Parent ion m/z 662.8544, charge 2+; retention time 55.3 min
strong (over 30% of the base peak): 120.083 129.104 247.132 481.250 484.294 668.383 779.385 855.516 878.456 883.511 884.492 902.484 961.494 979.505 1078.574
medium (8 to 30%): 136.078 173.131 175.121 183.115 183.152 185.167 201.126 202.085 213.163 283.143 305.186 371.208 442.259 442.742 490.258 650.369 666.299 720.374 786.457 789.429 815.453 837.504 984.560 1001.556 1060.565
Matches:
1. KMFGSDIVTVID [strong]
Mods: none | Calculated monoisotopic mass: 1323.6744 Da | Matched intensity: 50% | Cleavages seen: 5 of 11
Matched peaks: 120.08 -> imm(F), 173.13 -> int(VT-CO), 183.12 -> int(VT-H2O), 185.17 -> int(IV-CO), 201.13 -> int(VT), 213.16 -> int(IV), 247.13 -> y2, 481.25 -> b9-H2O^2+, 490.26 -> b9^2+, 666.30 -> b6, 779.39 -> b7, 878.46 -> b8, 961.49 -> b9-H2O, 979.51 -> b9, 1060.57 -> b10-H2O, 1078.57 -> b10

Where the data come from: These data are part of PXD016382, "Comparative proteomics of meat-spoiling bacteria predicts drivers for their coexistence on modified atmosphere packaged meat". Conditions of this sample: material: bacterial cells; medium: meat simulation medium; time: exponential growth phase. The digesting enzyme was trypsin. Which instrument and fragmentation? Q Exactive HF-X and HCD.